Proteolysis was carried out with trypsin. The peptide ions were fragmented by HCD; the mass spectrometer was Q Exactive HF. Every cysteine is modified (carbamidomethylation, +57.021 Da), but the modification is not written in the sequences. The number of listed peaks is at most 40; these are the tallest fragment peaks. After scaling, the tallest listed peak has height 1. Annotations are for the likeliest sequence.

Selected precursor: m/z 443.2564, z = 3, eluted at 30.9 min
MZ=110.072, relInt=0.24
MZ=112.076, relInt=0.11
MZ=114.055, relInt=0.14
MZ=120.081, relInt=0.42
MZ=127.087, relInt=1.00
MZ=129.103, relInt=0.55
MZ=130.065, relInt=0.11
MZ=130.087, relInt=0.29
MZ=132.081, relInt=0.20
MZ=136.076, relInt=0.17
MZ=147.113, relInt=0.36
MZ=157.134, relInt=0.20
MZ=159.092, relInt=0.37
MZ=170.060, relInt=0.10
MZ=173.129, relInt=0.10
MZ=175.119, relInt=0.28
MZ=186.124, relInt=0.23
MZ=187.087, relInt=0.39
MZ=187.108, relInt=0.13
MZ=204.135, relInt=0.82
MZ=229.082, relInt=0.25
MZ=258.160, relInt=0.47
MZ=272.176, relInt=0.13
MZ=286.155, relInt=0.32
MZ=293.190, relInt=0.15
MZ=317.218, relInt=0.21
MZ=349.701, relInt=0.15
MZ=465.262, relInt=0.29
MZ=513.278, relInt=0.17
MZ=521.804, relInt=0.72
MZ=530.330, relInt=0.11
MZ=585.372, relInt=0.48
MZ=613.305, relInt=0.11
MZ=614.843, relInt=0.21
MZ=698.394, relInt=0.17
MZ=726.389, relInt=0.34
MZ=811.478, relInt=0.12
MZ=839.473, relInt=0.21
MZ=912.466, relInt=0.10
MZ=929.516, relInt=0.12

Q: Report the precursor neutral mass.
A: 1326.747 Da, from (m/z − 1.00728) × 3.

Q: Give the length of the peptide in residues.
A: Number of residues: 12.

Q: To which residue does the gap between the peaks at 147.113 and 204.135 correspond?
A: A gap of 57.022 fits glycine (G), residue mass 57.021.

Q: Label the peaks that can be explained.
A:
147.113  y1+
204.135  y2+
317.218  y3+
530.330  y5+
929.516  y9+
465.262  y9++
521.804  y10++
614.843  y11++
286.155  b2+
912.466  b8+
129.103  y1-H2O+
130.087  y1-NH3+
186.124  y2-H2O+
187.108  y2-NH3+
258.160  a2+
159.092  imm W

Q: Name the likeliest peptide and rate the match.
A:
- VWLAGRN(deam)NVIGK (confidence 85%)
- VWLAGRNN(deam)VIGK (confidence 10%)
Positional isomers that this scan does not fully resolve.

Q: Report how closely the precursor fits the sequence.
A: Theory gives m/z 443.2542; the error is then +4.9 ppm.

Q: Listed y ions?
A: y1, y2, y3, y5, y9, y10 and y11.

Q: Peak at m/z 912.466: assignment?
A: The m/z 912.466 peak is b8+, meaning the first 8 residues (VWLAGRNN), charge 1+.

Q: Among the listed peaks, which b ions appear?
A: b2 and b8.